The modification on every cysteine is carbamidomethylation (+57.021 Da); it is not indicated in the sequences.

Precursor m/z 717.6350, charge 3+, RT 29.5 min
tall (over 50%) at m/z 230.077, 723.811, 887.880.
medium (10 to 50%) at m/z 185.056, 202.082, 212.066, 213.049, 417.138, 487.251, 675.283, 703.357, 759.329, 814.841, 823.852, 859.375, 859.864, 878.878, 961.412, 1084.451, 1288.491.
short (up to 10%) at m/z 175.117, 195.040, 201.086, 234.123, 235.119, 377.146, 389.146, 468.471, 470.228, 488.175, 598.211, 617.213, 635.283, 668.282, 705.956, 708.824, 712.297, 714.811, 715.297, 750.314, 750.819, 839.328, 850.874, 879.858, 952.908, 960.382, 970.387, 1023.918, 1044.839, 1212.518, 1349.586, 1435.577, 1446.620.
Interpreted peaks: 487.251 (y(4)); 970.387 (y(8)); 1084.451 (y(9) +N); 1212.518 (y(10) +Q); 1349.586 (y(11) +H); 675.283 (y(11)++); 1446.620 (y(12) +P); 723.811 (y(12)++); 759.329 (y(13)++ +A); 823.852 (y(14)++ +E); 859.375 (y(15)++ +A); 887.880 (y(16)++ +G); 961.412 (y(17)++ +F); 230.077 (b(2) +DN); 377.146 (b(3) +F); 470.228 (y(4)-NH3); 714.811 (y(12)-H2O++); 715.297 (y(12)-NH3++); 750.314 (y(13)-H2O++); 750.819 (y(13)-NH3++); 814.841 (y(14)-H2O++); 850.874 (y(15)-NH3++); 878.878 (y(16)-H2O++); 952.908 (y(17)-NH3++); 212.066 (b(2)-H2O); 213.049 (b(2)-NH3); 417.138 (b(4)-NH3); 488.175 (b(5)-NH3); 617.213 (b(6)-NH3); 202.082 (a(2)); 201.086 (int(AE)); 235.119 (int(PH))
Sequence: DNFGAEAPHQNGECHPNEK, probability 0.99
PTMs: only the fixed ones; Formula: C88H127N29O33S; Calculated monoisotopic mass: 2149.8872 Da; Mass error: -1.9 ppm; Backbone bonds with an ion: 11 of 18; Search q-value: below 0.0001; Precursor neutral mass: 2149.883 Da

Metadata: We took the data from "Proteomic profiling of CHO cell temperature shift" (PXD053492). Taxon: Cricetulus griseus. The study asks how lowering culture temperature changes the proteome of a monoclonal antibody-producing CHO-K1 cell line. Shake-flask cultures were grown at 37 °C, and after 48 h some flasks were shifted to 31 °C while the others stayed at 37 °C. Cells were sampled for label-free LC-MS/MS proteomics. Recorded for this sample: strain: CHO-K1 (monoclonal antibody producing); material: cells; medium: SFM-II; treatment: 37 °C (no shift). Digested with trypsin. The peptide ions were fragmented by HCD; the mass spectrometer was Orbitrap Eclipse.